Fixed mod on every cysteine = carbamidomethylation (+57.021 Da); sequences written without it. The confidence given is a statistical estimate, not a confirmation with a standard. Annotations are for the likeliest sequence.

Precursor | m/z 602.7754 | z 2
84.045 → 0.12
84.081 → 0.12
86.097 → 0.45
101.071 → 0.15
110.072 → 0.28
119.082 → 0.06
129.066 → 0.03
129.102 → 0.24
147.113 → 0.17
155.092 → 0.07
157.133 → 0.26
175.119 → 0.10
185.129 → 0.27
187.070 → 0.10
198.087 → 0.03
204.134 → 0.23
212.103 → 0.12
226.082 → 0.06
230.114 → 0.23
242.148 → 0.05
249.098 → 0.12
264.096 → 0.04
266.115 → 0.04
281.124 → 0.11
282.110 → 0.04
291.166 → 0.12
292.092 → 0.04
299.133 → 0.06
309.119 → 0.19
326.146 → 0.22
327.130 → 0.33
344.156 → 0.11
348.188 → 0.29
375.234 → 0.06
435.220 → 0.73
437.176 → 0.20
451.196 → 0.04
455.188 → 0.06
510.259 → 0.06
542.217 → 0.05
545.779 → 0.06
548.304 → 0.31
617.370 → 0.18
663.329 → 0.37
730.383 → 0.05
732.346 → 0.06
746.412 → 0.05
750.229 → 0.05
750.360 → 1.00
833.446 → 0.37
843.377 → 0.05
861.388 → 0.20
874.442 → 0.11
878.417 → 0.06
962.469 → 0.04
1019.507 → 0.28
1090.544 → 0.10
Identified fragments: 147.113: y1, 204.134: y2, 291.166: y3, 348.188: y4, 435.220: y5, 548.304: y6, 663.329: y7, 750.360: y8, 878.417: y9, 226.082: b2, 327.130: b3, 455.188: b4, 542.217: b5, 129.102: y1-18, 732.346: y8-18, 861.388: y9-17, 309.119: b3-18, 437.176: b4-18, 84.045: a1, 198.087: a2, 299.133: a3, 212.103: TQ-18 internal, 230.114: TQ internal, 326.146: NTQ-18 internal, 344.156: NTQ internal, 84.081: imm. K-17, 86.097: imm. L/I, 101.071: imm. Q
Candidates, best first:
1. [Gln->pyro-Glu]-QNTQSDISGSGK (0.99)
Modified residues: cyclisation to pyroglutamate on the N-terminus | Intensity explained: 67% | Bond coverage: 10 of 11 | Source protein: Signal-induced proliferation-associated 1-like protein 1 (Sipa1l1, Q8C0T5) | Protein's organism: Mus musculus

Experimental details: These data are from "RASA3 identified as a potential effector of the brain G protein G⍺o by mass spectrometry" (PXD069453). Species sampled: Mus musculus. Proteolytic enzyme: trypsin. The data come from Q Exactive Plus.